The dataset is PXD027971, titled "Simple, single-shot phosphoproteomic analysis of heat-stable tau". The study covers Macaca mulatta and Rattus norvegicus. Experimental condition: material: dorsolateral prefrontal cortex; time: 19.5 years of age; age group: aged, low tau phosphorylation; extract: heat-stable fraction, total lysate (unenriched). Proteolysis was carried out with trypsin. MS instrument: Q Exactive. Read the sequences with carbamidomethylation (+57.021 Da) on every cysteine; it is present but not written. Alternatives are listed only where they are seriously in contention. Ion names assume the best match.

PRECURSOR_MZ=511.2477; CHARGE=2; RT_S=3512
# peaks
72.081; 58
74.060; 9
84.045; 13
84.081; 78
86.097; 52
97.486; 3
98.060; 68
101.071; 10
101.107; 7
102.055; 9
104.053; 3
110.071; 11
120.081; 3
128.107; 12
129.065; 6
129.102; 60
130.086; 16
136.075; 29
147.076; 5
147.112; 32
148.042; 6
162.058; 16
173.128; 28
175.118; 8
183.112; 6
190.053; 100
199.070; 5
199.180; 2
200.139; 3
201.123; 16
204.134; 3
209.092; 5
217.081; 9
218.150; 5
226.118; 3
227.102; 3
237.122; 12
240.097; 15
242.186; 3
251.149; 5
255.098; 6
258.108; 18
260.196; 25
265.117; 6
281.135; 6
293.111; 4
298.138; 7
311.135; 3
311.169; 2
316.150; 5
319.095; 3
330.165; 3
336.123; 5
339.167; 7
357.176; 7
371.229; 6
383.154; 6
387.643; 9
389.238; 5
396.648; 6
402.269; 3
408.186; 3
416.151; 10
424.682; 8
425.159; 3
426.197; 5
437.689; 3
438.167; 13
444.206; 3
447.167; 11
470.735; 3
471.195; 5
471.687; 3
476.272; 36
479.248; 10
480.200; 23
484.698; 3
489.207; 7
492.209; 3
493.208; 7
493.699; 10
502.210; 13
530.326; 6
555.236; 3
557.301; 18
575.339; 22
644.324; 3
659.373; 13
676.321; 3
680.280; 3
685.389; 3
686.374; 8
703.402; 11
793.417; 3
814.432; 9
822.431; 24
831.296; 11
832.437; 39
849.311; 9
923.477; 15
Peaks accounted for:
m/z 147.112: y1 +K
m/z 260.196: y2 +L
m/z 389.238: y3 +E
m/z 476.272: y4 +S
m/z 575.339: y5 +V
m/z 703.402: y6 +Q
m/z 832.437: y7 +E
m/z 190.053: b1 +(+42.01)-M(+15.99)
m/z 319.095: b2 +E
m/z 129.102: y1-H2O
m/z 130.086: y1-NH3
m/z 242.186: y2-H2O
m/z 371.229: y3-H2O
m/z 685.389: y6-H2O
m/z 686.374: y6-NH3
m/z 814.432: y7-H2O
m/z 255.098: b2-CH4SO
m/z 383.154: b3-CH4SO
m/z 162.058: a1
m/z 479.248: parent-CH4SO++
m/z 298.138: int(VSE-H2O)
m/z 316.150: int(VSE)
m/z 330.165: int(SEL)
m/z 339.167: int(EQV-H2O)
m/z 357.176: int(EQV)
m/z 444.206: int(EQVS)
m/z 72.081: Imm-V
m/z 84.045: Imm-E-H2O
m/z 84.081: Imm-K-NH3
m/z 86.097: Imm-L/I
m/z 101.071: Imm-Q
m/z 101.107: Imm-K
m/z 102.055: Imm-E
m/z 104.053: Imm-M
ID: (+42.01)-M(+15.99)EQVSELK, probability 99%
Modifications: acetylation on the N-terminus and oxidation on M1; Elemental formula: C42H72N10O17S; Bond coverage: 7 of 7; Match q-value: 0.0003; Precursor neutral mass: 1020.481 Da; Order not shown by the fragments: none